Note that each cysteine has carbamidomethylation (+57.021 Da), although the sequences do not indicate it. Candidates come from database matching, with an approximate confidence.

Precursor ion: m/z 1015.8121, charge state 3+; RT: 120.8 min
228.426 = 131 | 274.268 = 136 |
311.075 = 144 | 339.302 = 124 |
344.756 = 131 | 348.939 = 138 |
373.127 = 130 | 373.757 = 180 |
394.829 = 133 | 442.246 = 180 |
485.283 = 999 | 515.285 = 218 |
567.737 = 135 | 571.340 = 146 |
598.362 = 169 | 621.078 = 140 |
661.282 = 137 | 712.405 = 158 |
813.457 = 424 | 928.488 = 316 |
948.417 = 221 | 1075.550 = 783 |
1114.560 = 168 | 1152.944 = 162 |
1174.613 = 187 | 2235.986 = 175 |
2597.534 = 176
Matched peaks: {"485.28": "y5", "598.36": "y6 +I", "712.41": "y7 +N", "813.46": "y8 +T", "928.49": "y9 +D", "1075.55": "y10 +F", "1174.61": "y11 +V", "515.29": "b5", "948.42": "b8 +SCW"}
Best hit: KGETVSCWYTGSLEDGTVFDTNIPAAAR, fairly high
Formula: C132H201N35O46S | Calculated monoisotopic mass: 3044.4186 Da | Precursor mass error: -1.3 ppm | Cleavages seen: 9 of 27 | Species: Sparus aurata | Order taken from the database: K1-V5, S6-W8, Y9-T17, P24-R28

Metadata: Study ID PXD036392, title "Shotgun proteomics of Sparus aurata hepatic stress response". The sample is from Sparus aurata. Recorded for this sample: material: liver; trial: overcrowding; time: 54 days. Protein digestion was performed with trypsin. MS used: Q Exactive.